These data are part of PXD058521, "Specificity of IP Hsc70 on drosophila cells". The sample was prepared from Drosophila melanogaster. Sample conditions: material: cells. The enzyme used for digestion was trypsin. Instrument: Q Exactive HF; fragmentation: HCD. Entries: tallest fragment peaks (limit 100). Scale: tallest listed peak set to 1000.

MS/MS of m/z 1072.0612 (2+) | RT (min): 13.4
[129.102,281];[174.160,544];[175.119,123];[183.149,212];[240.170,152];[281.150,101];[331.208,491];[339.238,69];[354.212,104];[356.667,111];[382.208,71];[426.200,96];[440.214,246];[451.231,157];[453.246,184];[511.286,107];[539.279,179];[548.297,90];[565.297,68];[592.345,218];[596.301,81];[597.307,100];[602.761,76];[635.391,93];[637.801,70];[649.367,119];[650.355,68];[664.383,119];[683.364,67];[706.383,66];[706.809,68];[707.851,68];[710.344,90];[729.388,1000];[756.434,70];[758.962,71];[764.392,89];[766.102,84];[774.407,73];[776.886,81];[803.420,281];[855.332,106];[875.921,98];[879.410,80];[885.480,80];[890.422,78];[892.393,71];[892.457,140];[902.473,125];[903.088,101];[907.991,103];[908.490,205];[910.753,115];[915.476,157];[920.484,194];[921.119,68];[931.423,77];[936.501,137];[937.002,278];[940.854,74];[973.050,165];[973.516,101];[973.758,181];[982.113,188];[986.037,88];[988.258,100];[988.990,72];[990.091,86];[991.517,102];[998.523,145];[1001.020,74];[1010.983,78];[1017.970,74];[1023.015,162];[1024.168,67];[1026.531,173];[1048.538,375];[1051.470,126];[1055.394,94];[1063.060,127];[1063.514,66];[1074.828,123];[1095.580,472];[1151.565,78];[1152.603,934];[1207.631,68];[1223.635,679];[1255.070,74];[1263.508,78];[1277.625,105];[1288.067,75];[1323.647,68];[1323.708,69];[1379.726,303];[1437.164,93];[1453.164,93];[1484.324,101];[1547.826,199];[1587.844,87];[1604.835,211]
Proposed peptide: GDVGPIGPAGVAGPP(ox)GVP(ox)GIDGVR [moderate]
Neutral mass: 2142.108 Da
Interpreted peaks:
* 175.119 = y1
* 331.208 = y3
* 426.200 = b5
* 440.214 = internal-P(ox)GVP(ox)G
* 453.246 = internal-PAGVAG
* 511.286 = a6
* 539.279 = b6
* 596.301 = b7
* 729.388 = y7
* 764.392 = b9
* 774.407 = y17++
* 885.480 = y9
* 902.473 = b11-H2O
* 907.991 = y20++
* 908.490 = y20++ iso1
* 920.484 = b11
* 936.501 = y21++
* 937.002 = y21++ iso1
* 973.516 = b12-H2O
* 986.037 = y22++
* 991.517 = b12
* 998.523 = y10
* 1048.538 = b13
* 1063.060 = parent-H2O++
* 1095.580 = y11
* 1152.603 = y12
* 1223.635 = y13
* 1379.726 = y15
* 1547.826 = y17
* 1604.835 = y18